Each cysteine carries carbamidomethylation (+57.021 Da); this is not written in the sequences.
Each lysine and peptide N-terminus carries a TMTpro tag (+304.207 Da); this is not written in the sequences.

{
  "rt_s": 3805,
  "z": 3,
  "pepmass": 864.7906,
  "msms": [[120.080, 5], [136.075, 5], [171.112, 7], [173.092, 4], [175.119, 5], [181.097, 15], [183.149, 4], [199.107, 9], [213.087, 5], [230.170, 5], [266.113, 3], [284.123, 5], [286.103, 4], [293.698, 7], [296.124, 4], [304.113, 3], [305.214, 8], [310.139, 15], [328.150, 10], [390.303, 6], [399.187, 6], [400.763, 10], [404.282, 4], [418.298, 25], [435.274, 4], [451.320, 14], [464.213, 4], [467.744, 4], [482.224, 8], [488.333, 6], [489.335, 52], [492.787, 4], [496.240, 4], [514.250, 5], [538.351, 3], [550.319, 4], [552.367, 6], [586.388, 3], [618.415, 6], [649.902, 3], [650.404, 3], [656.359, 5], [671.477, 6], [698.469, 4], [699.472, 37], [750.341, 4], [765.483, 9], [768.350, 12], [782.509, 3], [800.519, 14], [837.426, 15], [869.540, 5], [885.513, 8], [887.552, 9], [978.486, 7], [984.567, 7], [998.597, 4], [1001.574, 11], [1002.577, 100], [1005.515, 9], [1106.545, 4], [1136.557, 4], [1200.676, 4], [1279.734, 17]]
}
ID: TQTSDPAMLPTM[+15.9949]IGLLAEAGVR, 85%
Mods: oxidation on M12; Calculated monoisotopic mass: 2591.3624 Da; Explained intensity: 12%; Source protein: D-3-phosphoglycerate dehydrogenase (PHGDH, O43175); Position in protein: 470-491; Neutral mass: 2591.350 Da; Stretches of unproven order: T1-D5, P6-A7, L9-M12, G14-V21
Interpreted peaks: [(175.119, "y1+"), (305.214, "whole tag"), (837.426, "b5+"), (885.513, "y9+"), (998.597, "y10+"), (1005.515, "b7+"), (1136.557, "b8+"), (1279.734, "y13-CH4SO+")]

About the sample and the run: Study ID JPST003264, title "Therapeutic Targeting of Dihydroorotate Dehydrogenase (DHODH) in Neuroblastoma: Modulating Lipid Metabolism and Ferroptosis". Species: Homo sapiens. Sample conditions: strain: SK-N-BE(2)C; material: cells; medium: DMEM with 10% fetal bovine serum; mixed conditions: Regorafenib vs DMSO vehicle, DHODH shRNA knockdown vs LacZ control; fraction: fraction 7. Enzymatic digestion was performed using trypsin. Instrument = Orbitrap Fusion Lumos; fragmentation = HCD.